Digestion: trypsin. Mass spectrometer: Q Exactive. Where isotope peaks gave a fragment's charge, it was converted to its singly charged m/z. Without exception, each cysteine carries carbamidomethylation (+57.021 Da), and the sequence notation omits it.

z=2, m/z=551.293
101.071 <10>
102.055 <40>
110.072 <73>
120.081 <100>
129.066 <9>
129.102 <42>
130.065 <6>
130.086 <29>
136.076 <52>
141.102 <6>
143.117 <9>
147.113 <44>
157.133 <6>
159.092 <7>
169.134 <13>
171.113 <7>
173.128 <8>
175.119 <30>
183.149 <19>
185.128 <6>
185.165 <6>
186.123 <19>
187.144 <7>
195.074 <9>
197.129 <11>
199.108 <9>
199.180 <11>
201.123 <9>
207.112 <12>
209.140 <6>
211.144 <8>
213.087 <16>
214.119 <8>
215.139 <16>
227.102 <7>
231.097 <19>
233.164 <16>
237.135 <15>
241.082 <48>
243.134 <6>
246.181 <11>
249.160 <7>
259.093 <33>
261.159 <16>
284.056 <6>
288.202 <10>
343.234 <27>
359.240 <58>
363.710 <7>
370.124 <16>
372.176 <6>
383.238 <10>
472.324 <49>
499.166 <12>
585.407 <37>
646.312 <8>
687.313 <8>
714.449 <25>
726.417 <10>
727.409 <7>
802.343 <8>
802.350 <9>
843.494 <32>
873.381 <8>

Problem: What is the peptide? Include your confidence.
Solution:
1. EEEELIALR	near certain, 99%

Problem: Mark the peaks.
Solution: 102.055 is a1; 175.119 is y1; 231.097 is a2; 241.082 is b2-H2O; 259.093 is b2; 288.202 is y2; 359.240 is y3; 370.124 is b3-H2O; 372.176 is int. EEL; 472.324 is y4; 499.166 is b4-H2O; 585.407 is y5; 714.449 is y6; 843.494 is y7